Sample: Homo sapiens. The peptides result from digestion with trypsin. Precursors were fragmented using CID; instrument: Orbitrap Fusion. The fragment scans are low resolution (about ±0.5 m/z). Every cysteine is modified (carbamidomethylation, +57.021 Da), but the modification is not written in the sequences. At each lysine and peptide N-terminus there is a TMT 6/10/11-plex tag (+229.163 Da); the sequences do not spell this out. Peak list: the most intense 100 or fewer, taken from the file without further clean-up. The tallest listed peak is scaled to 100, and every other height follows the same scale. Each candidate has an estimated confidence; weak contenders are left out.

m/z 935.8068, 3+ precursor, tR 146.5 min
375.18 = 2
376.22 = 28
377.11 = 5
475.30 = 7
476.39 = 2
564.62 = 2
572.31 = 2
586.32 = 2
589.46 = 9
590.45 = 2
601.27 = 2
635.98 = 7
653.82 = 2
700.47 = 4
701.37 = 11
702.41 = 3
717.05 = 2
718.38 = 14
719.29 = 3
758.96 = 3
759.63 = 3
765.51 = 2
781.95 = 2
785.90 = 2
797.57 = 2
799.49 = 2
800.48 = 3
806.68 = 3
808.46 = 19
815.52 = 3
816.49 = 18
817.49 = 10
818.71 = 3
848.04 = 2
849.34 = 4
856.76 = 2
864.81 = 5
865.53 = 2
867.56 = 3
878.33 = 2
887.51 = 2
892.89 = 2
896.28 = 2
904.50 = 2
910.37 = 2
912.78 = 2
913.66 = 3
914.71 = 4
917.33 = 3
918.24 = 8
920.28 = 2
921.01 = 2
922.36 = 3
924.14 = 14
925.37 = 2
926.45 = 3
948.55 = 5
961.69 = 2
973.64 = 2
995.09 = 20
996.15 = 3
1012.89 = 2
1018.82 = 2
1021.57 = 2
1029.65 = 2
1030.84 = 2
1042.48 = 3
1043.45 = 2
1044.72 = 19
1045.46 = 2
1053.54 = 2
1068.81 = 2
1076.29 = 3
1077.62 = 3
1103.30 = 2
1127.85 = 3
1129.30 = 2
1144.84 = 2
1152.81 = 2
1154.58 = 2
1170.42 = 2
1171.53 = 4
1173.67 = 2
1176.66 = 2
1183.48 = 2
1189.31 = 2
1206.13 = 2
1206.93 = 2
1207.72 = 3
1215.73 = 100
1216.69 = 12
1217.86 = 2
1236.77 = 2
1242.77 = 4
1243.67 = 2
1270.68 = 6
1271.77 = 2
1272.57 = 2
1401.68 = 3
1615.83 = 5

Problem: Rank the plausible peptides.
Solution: {"QQDSQPEEVMDVLEMVENVK": 0.99}

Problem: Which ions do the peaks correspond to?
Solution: 376.22 (y1); 377.11 (y1 M+1); 475.30 (y2); 476.39 (y2 M+1); 572.31 (y3-NH3); 589.46 (y3); 590.45 (y3 M+1); 601.27 (b3); 700.47 (y4-H2O); 701.37 (b10(2+) or y4-NH3); 718.38 (y4); 719.29 (y4 M+1); 758.96 (b11(2+)); 800.48 (y5-NH3); 808.46 (b12(2+)); 816.49 (b5); 948.55 (y6); 995.09 (b15(2+)); 1042.48 (b7); 1043.45 (b7 M+1); 1044.72 (b16(2+)); 1077.62 (y7); 1171.53 (b8); 1215.73 (b19(2+)); 1270.68 (b9); 1271.77 (b9 M+1); 1401.68 (b10); 1615.83 (b12)

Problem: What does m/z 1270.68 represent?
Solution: The signal at m/z 1270.68 corresponds to b9, namely the first 9 residues (QQDSQPEEV), charge 1+.

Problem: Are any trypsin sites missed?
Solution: None were missed.